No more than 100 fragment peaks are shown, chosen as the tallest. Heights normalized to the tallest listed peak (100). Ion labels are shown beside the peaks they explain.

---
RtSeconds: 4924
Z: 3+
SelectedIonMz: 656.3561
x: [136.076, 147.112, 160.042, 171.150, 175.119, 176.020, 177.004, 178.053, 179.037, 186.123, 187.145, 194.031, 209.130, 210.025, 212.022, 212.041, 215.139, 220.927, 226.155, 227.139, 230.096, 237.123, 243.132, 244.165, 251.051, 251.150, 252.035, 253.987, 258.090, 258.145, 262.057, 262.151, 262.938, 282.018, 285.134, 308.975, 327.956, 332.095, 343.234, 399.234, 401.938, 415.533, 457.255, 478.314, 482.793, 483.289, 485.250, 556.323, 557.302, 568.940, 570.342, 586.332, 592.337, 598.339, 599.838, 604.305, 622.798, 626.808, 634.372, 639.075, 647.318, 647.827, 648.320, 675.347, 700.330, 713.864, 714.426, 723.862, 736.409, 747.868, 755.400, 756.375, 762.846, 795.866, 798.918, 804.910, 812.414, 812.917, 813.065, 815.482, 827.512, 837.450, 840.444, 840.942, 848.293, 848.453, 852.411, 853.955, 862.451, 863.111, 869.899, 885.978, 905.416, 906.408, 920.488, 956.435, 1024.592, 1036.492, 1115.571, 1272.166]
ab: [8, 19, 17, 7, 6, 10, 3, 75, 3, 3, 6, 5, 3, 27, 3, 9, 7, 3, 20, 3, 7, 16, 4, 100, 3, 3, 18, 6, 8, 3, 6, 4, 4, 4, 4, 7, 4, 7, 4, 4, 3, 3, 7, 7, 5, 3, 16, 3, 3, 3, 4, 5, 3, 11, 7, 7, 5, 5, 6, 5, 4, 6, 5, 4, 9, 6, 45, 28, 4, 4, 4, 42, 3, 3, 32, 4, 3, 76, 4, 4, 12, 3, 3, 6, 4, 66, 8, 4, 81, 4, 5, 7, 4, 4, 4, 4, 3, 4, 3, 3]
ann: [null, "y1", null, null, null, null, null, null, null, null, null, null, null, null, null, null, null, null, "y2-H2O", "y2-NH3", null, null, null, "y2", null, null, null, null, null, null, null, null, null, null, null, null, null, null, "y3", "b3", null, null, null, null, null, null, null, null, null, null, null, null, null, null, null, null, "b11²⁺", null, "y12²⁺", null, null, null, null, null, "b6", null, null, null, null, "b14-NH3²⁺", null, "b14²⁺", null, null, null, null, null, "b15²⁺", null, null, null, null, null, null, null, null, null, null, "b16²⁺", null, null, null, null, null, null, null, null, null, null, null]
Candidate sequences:
* RLEGEDSARETPIGLVPK: high
Mods: none | Formula: C84H143N25O29 | Monoisotopic mass: 1966.0484 Da | Precursor mass error: -1.0 ppm | Matched intensity: 34% | Cleavages seen: 7 of 17 | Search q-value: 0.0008 | From protein: Phosphoenolpyruvate carboxykinase [GTP], mitochondrial (PCK2, Q16822) | Precursor neutral mass: 1966.046 Da

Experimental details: Species in the dataset: Homo sapiens and Mus musculus. The digestion used trypsin. Instrument: Q Exactive.